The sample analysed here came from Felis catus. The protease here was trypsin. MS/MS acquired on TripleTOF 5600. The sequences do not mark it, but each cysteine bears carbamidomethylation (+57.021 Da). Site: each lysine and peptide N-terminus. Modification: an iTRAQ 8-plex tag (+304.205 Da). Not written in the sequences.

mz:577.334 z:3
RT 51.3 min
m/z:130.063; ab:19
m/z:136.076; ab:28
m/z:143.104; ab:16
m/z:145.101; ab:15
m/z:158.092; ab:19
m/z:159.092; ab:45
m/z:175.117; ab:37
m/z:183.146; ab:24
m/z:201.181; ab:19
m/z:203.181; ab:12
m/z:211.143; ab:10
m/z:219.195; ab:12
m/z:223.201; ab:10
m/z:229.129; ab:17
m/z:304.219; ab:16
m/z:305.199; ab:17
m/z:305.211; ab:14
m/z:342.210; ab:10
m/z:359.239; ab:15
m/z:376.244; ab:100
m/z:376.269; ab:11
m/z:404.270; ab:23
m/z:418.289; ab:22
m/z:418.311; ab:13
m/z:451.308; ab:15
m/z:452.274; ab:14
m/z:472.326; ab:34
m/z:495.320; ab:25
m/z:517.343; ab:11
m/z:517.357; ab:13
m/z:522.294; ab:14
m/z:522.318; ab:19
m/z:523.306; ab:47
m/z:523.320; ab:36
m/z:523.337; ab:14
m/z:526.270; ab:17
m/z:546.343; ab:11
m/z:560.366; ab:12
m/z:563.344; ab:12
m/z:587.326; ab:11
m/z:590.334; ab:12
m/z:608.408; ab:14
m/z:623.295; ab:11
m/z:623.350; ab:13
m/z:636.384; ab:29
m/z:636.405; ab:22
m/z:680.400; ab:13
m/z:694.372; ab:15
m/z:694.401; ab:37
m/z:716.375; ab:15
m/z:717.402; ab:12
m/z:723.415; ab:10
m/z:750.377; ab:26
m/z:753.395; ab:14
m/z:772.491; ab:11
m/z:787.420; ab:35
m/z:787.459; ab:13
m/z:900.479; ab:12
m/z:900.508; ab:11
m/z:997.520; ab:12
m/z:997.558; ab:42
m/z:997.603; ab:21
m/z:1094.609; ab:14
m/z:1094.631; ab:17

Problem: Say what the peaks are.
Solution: 175.117 -> y1+, 359.239 -> y3+, 472.326 -> y4+, 787.420 -> y7+, 900.508 -> y8+, 997.558 -> y9+, 1094.631 -> y10+, 376.244 -> b1+, 523.320 -> b2+, 636.405 -> b3+, 158.092 -> y1-NH3+, 229.129 -> y2-NH3+, 342.210 -> y3-NH3+, 495.320 -> a2+, 608.408 -> a3+, 623.295 -> internal PPLAED, 305.211 -> tag ion

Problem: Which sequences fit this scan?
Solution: AFIPPLAEDLLAR [99%]

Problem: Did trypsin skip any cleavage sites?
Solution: There are none.

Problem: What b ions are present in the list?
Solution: b1, b2 and b3.